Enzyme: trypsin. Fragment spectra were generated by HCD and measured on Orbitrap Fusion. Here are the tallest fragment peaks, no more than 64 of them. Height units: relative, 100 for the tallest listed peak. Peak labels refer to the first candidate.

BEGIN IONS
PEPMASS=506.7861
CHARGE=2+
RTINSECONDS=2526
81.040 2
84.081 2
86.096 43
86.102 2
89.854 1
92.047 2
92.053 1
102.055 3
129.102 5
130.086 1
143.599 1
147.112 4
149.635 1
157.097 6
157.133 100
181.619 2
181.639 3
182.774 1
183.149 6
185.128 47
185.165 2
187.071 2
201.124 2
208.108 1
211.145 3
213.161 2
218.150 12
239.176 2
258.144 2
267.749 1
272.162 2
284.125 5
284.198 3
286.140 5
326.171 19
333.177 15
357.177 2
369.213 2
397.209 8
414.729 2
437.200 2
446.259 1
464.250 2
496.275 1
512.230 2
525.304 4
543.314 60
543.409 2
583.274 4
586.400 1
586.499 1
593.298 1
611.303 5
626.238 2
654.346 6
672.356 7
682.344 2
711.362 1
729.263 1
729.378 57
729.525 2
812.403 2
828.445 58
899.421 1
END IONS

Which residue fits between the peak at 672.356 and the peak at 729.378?
A residue mass of 57.021, that of glycine (G), matches the observed gap of 57.022.

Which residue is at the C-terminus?
Residue: lysine (K).

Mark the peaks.
147.112,y1
218.150,y2
333.177,y3
446.259,y4
543.314,y5
272.162,y5 2+
672.356,y6
729.378,y7
828.445,y8
414.729,y8 2+
185.128,b2
284.198,b3
129.102,y1-H2O
130.086,y1-NH3
201.124,y2-NH3
525.304,y5-H2O
654.346,y6-H2O
711.362,y7-H2O
157.133,a2
157.097,VG internal
183.149,PI-CO internal
185.165,IV-CO internal
187.071,GE internal
211.145,PI internal
213.161,IV internal
284.125,GEP internal
286.140,VGE internal
326.171,PID internal
397.209,GEPI internal
84.081,imm(K-NH3)
86.096,imm(L/I)
102.055,imm(E)

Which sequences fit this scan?
AIVGEPIDAK, 0.99

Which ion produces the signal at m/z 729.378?
The ion at m/z 729.378 is y7, corresponding to the last 7 residues (GEPIDAK), charge 1+.